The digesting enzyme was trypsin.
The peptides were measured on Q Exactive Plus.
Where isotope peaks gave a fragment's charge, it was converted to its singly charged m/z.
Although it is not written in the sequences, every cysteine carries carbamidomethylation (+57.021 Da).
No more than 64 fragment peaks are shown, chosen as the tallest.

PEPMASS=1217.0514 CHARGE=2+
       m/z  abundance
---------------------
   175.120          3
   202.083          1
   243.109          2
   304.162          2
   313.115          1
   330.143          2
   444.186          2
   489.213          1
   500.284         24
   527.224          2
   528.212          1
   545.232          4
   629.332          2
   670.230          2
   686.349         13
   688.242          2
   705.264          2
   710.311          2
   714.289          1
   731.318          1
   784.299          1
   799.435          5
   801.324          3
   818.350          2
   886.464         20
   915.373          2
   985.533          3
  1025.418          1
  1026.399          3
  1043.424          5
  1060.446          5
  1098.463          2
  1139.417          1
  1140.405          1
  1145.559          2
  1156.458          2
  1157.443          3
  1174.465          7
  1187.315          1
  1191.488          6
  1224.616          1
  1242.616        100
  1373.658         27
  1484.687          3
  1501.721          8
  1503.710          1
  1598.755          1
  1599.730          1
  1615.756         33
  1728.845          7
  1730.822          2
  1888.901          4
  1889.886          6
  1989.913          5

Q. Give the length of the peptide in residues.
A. It contains 21 residues.

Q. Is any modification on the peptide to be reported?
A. The answer is no.

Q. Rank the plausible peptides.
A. SNQNTCINQMPCVSLGEPVER - 0.99

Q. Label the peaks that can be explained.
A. 175.12 = y1, 304.16 = y2, 500.28 = y4, 629.33 = y5, 686.35 = y6, 799.44 = y7, 886.46 = y8, 985.53 = y9, 1145.56 = y10, 1242.62 = y11, 1373.66 = y12, 1501.72 = y13, 1615.76 = y14, 1728.85 = y15, 1989.91 = y17, 202.08 = b2, 330.14 = b3, 444.19 = b4, 545.23 = b5, 705.26 = b6, 818.35 = b7, 1060.45 = b9, 1191.49 = b10, 1224.62 = y11-H2O, 1484.69 = y13-NH3, 313.12 = b3-NH3, 527.22 = b5-H2O, 528.21 = b5-NH3, 688.24 = b6-NH3, 801.32 = b7-NH3, 915.37 = b8-NH3, 1043.42 = b9-NH3, 1174.47 = b10-NH3, 243.11 = int(NQ), 489.21 = int(NTCI)